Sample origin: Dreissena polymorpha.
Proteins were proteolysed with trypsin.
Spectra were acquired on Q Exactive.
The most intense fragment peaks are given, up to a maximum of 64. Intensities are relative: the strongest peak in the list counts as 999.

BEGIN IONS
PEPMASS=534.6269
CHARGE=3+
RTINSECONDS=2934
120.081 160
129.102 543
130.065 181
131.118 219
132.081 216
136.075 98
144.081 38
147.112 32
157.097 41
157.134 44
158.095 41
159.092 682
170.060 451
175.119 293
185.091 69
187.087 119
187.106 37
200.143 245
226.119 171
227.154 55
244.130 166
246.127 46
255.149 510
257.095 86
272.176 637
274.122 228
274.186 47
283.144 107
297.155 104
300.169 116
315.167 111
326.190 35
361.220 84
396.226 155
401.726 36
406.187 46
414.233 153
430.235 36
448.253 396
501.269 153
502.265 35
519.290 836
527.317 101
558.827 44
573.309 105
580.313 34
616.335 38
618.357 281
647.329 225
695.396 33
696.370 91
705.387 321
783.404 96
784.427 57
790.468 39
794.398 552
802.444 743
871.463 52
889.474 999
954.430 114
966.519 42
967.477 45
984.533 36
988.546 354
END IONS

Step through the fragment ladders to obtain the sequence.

A neutral mass of 1600.859 Da follows from the precursor at m/z 534.6269 with charge 3+.

y series, C-terminal end first, starting from the mass of water plus a proton (19.018):
y1 175.119: +156.101 = R
y2 274.186: +99.067 = V
y3 361.220: +87.034 = S
y4 448.253: +87.033 = S
y5 519.290: +71.037 = A
y6 618.357: +99.067 = V
y7 705.387: +87.030 = S
y8 802.444: +97.057 = P
y9 889.474: +87.030 = S
y10 988.546: +99.072 = V
What is left from the last y ion to MH+: 613.32 = an unresolved gap

These steps get as far as <613.32>VSPSVASSVR, leaving the gaps open.

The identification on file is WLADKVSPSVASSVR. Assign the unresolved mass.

- WLADK: calculated 613.322, observed 613.32
Total: 1600.857 Da calculated, 1600.859 Da from the precursor.

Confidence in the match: firm, 99%
Fragment matches: 175.119 y1+, 274.186 y2+, 361.220 y3+, 448.253 y4+, 519.290 y5+, 618.357 y6+, 705.387 y7+, 802.444 y8+, 401.726 y8++, 889.474 y9+, 988.546 y10+, 558.827 y11++, 616.335 y12++, 300.169 b2+, 158.095 y1-NH3+, 430.235 y4-H2O+, 502.265 y5-NH3+, 784.427 y8-H2O+, 871.463 y9-H2O+, 695.396 b6-H2O+, 696.370 b6-NH3+, 783.404 b7-NH3+, 966.519 b9-H2O+, 967.477 b9-NH3+, 272.176 a2+, 157.097 internal SP-CO, 185.091 internal SP, 187.106 internal VS, 244.130 internal DK, 315.167 internal ADK, 414.233 internal ADKV, 159.092 W immonium